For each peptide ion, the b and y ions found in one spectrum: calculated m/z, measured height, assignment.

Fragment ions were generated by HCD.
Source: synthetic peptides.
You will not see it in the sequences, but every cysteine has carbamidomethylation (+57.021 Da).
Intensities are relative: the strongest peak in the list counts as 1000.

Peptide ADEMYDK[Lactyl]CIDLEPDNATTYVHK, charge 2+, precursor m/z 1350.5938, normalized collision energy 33
284.172	249 [y2]
316.114	547 [b3]
383.240	141 [y3]
447.154	233 [b4]
647.351	138 [y5]
925.361	165 [b7]
933.479	228 [y8]
1145.559	1000 [y10]
1274.601	192 [y11]
1502.712	270 [y13]

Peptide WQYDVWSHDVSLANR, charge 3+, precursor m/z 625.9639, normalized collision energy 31
175.119	428 [y1]
289.162	1000 [y2]
315.145	440 [b2]
360.199	153 [y3]
456.238	111 [y8(2+)]
473.283	231 [y4]
499.754	81 [y9(2+)]
560.315	74 [y5]
592.794	197 [y10(2+)]
593.235	83 [b4]
642.328	117 [y11(2+)]
659.383	129 [y6]
699.842	42 [y12(2+)]
774.410	293 [y7]
781.373	251 [y13(2+)]
794.365	86 [b13(2+)]
845.403	202 [y14(2+)]
878.383	15 [b6]
911.469	189 [y8]
998.501	573 [y9]
1184.581	60 [y10]

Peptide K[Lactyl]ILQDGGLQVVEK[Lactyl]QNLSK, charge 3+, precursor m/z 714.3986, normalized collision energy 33
147.113	273 [y1]
234.145	326 [y2]
314.207	368 [b2]
335.692	61 [b5(2+)]
347.229	118 [y3]
364.203	107 [b6(2+)]
392.714	52 [b7(2+)]
395.227	34 [y6(2+)]
427.292	199 [b3]
449.256	169 [b8(2+)]
461.272	282 [y4]
509.282	35 [y8(2+)]
513.285	31 [b9(2+)]
555.350	98 [b4]
589.330	281 [y5]
670.377	51 [b5]
727.398	45 [b6]
784.420	1000 [b7]
789.446	510 [y6]
897.504	232 [b8]
918.489	862 [y7]
1017.557	911 [y8]
1025.563	309 [b9]
1116.626	574 [y9]
1124.631	124 [b10]
1244.684	88 [y10]

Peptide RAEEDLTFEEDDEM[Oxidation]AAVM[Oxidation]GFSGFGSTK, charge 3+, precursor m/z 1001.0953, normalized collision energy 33
147.113	271 [y1]
248.160	123 [y2]
335.193	99 [y3]
392.214	361 [y4]
486.231	94 [b4]
539.282	113 [y5]
596.304	244 [y6]
601.258	542 [b5]
683.336	690 [y7]
714.342	366 [b6]
725.802	82 [b12(2+)]
790.323	100 [b13(2+)]
815.389	673 [b7]
830.404	196 [y8]
887.426	1000 [y9]
962.458	799 [b8]
1034.461	596 [y10]
1091.500	564 [b9]
1133.530	402 [y11]
1204.567	299 [y12]
1220.543	335 [b10]
1275.604	247 [y13]
1335.570	232 [b11]
1450.597	338 [b12]
1579.639	284 [b13]

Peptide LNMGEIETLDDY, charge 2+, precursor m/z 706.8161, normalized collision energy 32
182.081	1000 [y1]
228.134	379 [b2]
297.108	389 [y2]
412.135	157 [y3]
416.196	55 [b4]
525.219	65 [y4]
545.239	152 [b5]
626.267	64 [y5]
658.323	27 [b6]
755.309	40 [y6]
787.365	32 [b7]
868.393	51 [y7]
888.413	27 [b8]
1001.497	3 [b9]
1116.524	2 [b10]
1231.551	18 [b11]

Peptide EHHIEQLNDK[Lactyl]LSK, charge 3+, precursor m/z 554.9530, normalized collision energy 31
147.113	815 [y1]
202.587	81 [b3(2+)]
234.145	426 [y2]
267.109	406 [b2]
323.651	57 [b5(2+)]
347.229	215 [y3]
387.680	676 [b6(2+)]
388.711	47 [y6(2+)]
404.168	427 [b3]
444.222	447 [b7(2+)]
445.253	107 [y7(2+)]
517.252	224 [b4]
547.345	397 [y4]
558.757	227 [b9(2+)]
646.294	387 [b5]
662.372	540 [y5]
758.873	194 [b12(2+)]
767.405	99 [y12(2+)]
774.353	347 [b6]
776.415	1000 [y6]
887.437	90 [b7]
889.499	373 [y7]
1017.557	23 [y8]

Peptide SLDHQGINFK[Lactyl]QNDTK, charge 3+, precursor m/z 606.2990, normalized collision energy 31
147.113	461 [y1]
182.097	92 [y3(2+)]
201.123	369 [b2]
248.160	903 [y2]
291.138	70 [b5(2+)]
316.150	117 [b3]
319.648	30 [b6(2+)]
363.187	356 [y3]
433.212	51 [b8(2+)]
453.209	148 [b4]
476.740	423 [y7(2+)]
477.230	817 [y4]
506.746	63 [b9(2+)]
533.762	91 [y8(2+)]
581.268	363 [b5]
590.304	19 [y9(2+)]
605.289	1000 [y5]
638.289	854 [b6]
751.373	739 [b7]
805.405	652 [y6]
808.887	48 [y13(2+)]
865.416	583 [b8]
865.429	583 [y14(2+)]
952.473	350 [y7]
1012.485	568 [b9]
1066.516	360 [y8]
1179.600	20 [y9]
1212.601	139 [b10]
1236.622	26 [y10]

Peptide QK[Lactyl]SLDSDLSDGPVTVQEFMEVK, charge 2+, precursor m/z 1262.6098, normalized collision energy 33
147.113	387 [y1]
246.181	404 [y2]
329.182	1000 [b2]
416.214	242 [b3]
506.264	532 [y4]
653.333	350 [y5]
782.375	402 [y6]
783.379	188 [y14(2+)]
910.434	509 [y7]
1009.502	404 [y8]
1110.550	732 [y9]
1306.671	338 [y11]
1363.693	903 [y12]
1478.720	271 [y13]
1565.752	553 [y14]
1880.895	179 [y17]